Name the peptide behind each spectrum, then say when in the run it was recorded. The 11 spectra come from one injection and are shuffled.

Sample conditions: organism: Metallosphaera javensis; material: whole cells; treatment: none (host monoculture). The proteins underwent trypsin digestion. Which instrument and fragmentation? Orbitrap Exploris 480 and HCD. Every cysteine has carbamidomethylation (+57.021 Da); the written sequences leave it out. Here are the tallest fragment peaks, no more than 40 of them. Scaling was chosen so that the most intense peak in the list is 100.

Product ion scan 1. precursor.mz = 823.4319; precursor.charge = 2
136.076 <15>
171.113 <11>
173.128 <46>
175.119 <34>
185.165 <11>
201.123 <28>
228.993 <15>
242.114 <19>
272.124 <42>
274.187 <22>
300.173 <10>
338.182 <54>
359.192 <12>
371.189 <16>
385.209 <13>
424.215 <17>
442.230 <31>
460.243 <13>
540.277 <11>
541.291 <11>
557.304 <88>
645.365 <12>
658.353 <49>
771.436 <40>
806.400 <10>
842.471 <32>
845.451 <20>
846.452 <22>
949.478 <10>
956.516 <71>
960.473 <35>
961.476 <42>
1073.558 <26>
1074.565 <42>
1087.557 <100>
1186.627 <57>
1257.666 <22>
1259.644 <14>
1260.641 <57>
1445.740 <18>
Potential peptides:
1. SISTAVMNALSPADLR 99%
Marked peaks: internal AV = 171.113; a2 = 173.128; y1 = 175.119; b2 = 201.123; internal STAV = 359.192; b4-H2O = 371.189; b5-H2O = 442.230; b5 = 460.243; y6 = 658.353; y7 = 771.436; y8 = 842.471; y9 = 956.516; y10 = 1087.557; y11 = 1186.627; y12 = 1257.666; y14 = 1445.740
Retention time: 61.0 min

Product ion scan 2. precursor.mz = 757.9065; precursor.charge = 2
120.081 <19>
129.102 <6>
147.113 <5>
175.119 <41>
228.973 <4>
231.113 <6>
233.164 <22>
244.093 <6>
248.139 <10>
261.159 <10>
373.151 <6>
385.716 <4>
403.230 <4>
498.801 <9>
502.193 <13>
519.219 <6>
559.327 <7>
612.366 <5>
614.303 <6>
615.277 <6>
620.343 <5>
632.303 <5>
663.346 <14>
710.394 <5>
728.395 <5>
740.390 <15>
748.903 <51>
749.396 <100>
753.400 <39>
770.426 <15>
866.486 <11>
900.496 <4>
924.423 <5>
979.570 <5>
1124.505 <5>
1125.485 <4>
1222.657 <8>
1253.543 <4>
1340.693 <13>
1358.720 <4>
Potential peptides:
1. QFNELIPNRVER 99%
Marked peaks: imm(F) = 120.081; y1 = 175.119; internal NE = 244.093; a2 = 248.139; b3-NH3 = 373.151; y6²⁺ = 385.716; y3 = 403.230; y8²⁺ = 498.801; b4-NH3 = 502.193; b4 = 519.219; y4 = 559.327; b5-NH3 = 615.277; y10²⁺ = 620.343; b5 = 632.303; parent-H2O²⁺ = 748.903; parent-NH3²⁺ = 749.396; y6-NH3 = 753.400; y6 = 770.426; y7-NH3 = 866.486; y8-NH3 = 979.570; y10-NH3 = 1222.657; b11 = 1340.693
Retention time: 36.1 min

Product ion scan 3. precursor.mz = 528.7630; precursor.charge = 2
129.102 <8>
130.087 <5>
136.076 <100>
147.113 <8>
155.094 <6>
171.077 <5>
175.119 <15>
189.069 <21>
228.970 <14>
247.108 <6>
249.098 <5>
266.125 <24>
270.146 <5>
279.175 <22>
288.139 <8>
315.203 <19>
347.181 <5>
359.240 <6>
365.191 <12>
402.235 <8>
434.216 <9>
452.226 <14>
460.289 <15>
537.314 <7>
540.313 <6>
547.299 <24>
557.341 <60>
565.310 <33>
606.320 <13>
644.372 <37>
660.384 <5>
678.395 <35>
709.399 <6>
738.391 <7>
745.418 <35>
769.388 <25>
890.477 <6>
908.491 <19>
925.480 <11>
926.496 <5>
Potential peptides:
1. MGVYGFSPAK 99%
Marked peaks: y1-H2O = 129.102; y1-NH3 = 130.087; imm(Y) = 136.076; y1 = 147.113; b2 = 189.069; b3 = 288.139; y3 = 315.203; y4 = 402.235; y6 = 606.320; y7 = 769.388; y9 = 925.480
Probable co-eluting peptide: HQVSILYTSPTAIR/3 at m/z 529.29, with y1 = 175.119; b2 = 266.125; y3 = 359.240; b3 = 365.191; b4 = 452.226; y4 = 460.289; y5 = 557.341; b5 = 565.310; y6 = 644.372; b6 = 678.395; y7 = 745.418
Retention time: 39.7 min

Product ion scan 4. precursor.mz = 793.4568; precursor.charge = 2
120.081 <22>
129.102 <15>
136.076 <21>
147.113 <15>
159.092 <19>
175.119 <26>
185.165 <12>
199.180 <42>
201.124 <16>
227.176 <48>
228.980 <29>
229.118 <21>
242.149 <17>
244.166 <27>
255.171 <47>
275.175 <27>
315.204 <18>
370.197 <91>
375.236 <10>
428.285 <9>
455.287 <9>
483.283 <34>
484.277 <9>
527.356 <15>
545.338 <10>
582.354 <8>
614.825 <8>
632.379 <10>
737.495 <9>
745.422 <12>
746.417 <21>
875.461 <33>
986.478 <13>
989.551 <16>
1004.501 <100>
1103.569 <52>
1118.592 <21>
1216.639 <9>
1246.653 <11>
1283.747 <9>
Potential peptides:
1. LLLQELMSMVIAPK 99%
Marked peaks: y1-H2O = 129.102; y1 = 147.113; a2 = 199.180; b2 = 227.176; y2 = 244.166; y3 = 315.204; y4 = 428.285; internal LLQE = 484.277; y5 = 527.356; y11-H2O²⁺ = 614.825; y7 = 745.422; y9 = 989.551; y10 = 1118.592; y11 = 1246.653
Retention time: 79.4 min

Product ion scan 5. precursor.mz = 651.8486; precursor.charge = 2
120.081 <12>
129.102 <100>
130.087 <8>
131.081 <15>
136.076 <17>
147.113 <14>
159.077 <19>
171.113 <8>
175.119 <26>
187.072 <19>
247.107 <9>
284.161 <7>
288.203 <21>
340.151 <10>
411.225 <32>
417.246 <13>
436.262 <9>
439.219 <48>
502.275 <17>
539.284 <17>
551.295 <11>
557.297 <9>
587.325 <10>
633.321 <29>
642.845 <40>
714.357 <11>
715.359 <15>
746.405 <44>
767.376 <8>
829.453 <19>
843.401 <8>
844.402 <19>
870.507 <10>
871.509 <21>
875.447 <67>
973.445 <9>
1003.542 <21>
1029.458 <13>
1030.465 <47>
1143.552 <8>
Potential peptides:
1. EGLKEITDEIR 99%
Marked peaks: a2 = 159.077; internal GL = 171.113; y1 = 175.119; b2 = 187.072; y2 = 288.203; b4-NH3 = 411.225; y3 = 417.246; y8²⁺ = 502.275; b5-H2O = 539.284; b5 = 557.297; y10²⁺ = 587.325; y5 = 633.321; parent-H2O²⁺ = 642.845; y6 = 746.405; y7 = 875.447; y8 = 1003.542
Retention time: 39.0 min

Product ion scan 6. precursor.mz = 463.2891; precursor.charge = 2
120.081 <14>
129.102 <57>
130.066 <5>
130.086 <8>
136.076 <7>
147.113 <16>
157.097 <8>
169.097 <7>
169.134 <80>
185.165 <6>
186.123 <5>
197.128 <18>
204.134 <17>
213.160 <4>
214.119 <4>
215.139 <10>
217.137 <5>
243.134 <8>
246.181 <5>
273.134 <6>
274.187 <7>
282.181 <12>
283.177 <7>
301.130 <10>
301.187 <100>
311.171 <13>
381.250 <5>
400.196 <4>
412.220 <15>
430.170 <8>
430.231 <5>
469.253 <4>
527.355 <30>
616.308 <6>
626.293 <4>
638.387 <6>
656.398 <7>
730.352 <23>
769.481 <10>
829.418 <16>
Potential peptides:
1. GVIEPALVK 99%
Marked peaks: a2 = 129.102; y1-NH3 = 130.086; y1 = 147.113; b2 = 157.097; y2 = 246.181; internal PAL = 282.181; internal PALV = 381.250; y5 = 527.355; y6-H2O = 638.387; y6 = 656.398; y7 = 769.481
Retention time: 37.5 min

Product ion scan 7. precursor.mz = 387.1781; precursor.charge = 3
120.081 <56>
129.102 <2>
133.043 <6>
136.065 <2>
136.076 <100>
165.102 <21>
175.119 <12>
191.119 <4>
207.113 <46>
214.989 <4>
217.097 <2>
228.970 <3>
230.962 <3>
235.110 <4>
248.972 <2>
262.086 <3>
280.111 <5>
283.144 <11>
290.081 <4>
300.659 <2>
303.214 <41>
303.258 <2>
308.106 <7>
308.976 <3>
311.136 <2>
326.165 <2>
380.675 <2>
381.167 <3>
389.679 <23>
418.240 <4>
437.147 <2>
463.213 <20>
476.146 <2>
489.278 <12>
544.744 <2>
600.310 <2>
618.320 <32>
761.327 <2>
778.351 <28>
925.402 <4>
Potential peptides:
1. AYFCEADKR 99%
Marked peaks: imm(F) = 120.081; imm(C(cam)) = 133.043; imm(Y) = 136.076; y1 = 175.119; a2 = 207.113; b2-H2O = 217.097; b2 = 235.110; internal CE-CO = 262.086; internal FC-CO = 280.111; internal YF-CO = 283.144; internal CE = 290.081; y5-H2O²⁺ = 300.659; y2 = 303.214; internal FC = 308.106; internal YF = 311.136; y6-H2O²⁺ = 380.675; y6-NH3²⁺ = 381.167; y6²⁺ = 389.679; y3 = 418.240; internal FCE = 437.147; y7²⁺ = 463.213; internal CEAD = 476.146; y4 = 489.278; y8²⁺ = 544.744; y5-H2O = 600.310; y5 = 618.320; y6-NH3 = 761.327; y6 = 778.351
Retention time: 20.9 min

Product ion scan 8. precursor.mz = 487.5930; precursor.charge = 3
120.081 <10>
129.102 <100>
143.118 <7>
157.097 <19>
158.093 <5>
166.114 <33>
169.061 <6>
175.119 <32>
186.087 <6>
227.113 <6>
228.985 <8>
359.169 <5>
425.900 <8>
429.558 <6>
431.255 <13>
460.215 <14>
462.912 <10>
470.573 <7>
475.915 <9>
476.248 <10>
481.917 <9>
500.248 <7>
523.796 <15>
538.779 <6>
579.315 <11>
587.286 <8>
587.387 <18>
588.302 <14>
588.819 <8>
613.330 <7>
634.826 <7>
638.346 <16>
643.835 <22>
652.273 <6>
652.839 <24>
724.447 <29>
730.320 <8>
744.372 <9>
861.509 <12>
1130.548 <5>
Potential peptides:
1. GVEEGQHHSLVLR 99%
Marked peaks: a2 = 129.102; b2 = 157.097; y1-NH3 = 158.093; y1 = 175.119; internal GQ = 186.087; y7²⁺ = 431.255; parent-NH3³⁺ = 481.917; y9²⁺ = 523.796; y10-H2O²⁺ = 579.315; b11²⁺ = 587.286; y5 = 587.387; b12-H2O²⁺ = 634.826; b12²⁺ = 643.835; y11²⁺ = 652.839; y6 = 724.447; y7 = 861.509
Retention time: 22.1 min

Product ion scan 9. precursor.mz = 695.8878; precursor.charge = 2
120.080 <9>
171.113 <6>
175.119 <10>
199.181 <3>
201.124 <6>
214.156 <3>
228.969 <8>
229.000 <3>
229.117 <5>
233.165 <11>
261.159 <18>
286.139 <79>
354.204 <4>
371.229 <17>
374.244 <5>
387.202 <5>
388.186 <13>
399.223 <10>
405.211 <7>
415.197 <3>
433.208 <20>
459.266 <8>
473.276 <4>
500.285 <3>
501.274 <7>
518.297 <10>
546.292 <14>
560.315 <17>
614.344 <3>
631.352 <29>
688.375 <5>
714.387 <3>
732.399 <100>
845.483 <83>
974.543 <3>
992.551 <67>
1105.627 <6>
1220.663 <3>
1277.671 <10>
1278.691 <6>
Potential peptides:
1. IGDLFITATGNIR 99%
Marked peaks: imm(F) = 120.080; b2 = 171.113; y1 = 175.119; internal DL-CO = 201.124; internal DL = 229.117; internal LF-CO = 233.165; internal LF = 261.159; b3 = 286.139; a4 = 371.229; internal LFI = 374.244; b4 = 399.223; internal GDLF = 433.208; y4 = 459.266; a5 = 518.297; b5 = 546.292; y5 = 560.315; y6 = 631.352; y7-H2O = 714.387; y7 = 732.399; y8 = 845.483; y9-H2O = 974.543; y9 = 992.551; y10 = 1105.627; y11 = 1220.663
Retention time: 59.6 min

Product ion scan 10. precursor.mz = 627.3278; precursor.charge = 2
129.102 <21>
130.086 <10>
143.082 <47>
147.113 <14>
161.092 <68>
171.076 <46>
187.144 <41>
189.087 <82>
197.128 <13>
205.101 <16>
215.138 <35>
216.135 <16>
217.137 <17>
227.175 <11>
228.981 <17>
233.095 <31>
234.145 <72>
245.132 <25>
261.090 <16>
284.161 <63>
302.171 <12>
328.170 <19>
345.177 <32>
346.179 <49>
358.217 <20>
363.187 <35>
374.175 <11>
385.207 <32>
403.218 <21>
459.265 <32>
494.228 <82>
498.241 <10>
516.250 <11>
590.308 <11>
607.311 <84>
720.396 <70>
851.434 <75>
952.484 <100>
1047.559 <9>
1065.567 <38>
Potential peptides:
1. STLTMIIMESK 99%
Marked peaks: y1-H2O = 129.102; y1-NH3 = 130.086; y1 = 147.113; a2 = 161.092; b2-H2O = 171.076; internal TL-CO = 187.144; b2 = 189.087; internal TL-H2O = 197.128; internal TM-CO = 205.101; internal TL = 215.138; y2-H2O = 216.135; internal MI-CO = 217.137; internal II = 227.175; internal TM = 233.095; y2 = 234.145; internal MI = 245.132; internal ME = 261.090; b3-H2O = 284.161; b3 = 302.171; internal LTM-H2O = 328.170; y3-H2O = 345.177; internal LTM = 346.179; internal MII = 358.217; y3 = 363.187; internal IME = 374.175; b4-H2O = 385.207; b4 = 403.218; internal LTMI = 459.265; y4 = 494.228; b5-H2O = 516.250; y5 = 607.311; y6 = 720.396; y7 = 851.434; y8 = 952.484; y9-H2O = 1047.559; y9 = 1065.567
Retention time: 57.0 min

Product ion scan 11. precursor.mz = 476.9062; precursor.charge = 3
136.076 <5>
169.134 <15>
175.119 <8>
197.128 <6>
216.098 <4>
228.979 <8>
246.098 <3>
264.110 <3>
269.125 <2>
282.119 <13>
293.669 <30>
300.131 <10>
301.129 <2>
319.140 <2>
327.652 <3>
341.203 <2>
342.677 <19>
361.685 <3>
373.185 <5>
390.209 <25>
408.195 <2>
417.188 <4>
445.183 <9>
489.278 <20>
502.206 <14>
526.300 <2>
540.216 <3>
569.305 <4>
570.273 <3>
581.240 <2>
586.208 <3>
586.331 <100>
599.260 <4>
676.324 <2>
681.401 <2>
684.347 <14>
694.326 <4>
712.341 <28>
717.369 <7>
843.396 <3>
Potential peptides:
1. GSHYGPIMPVSQR 99%
Marked peaks: imm(Y) = 136.076; internal PV-CO = 169.134; y1 = 175.119; internal PV = 197.128; internal SQ = 216.098; b3-H2O = 264.110; b3 = 282.119; y5²⁺ = 293.669; b6²⁺ = 300.131; internal HY = 301.129; y3-NH3 = 373.185; y3 = 390.209; a4 = 417.188; b4 = 445.183; y4 = 489.278; b5 = 502.206; y5-NH3 = 569.305; y5 = 586.331; b6 = 599.260; a7 = 684.347; b7-H2O = 694.326; b7 = 712.341; y6 = 717.369
Retention time: 28.8 min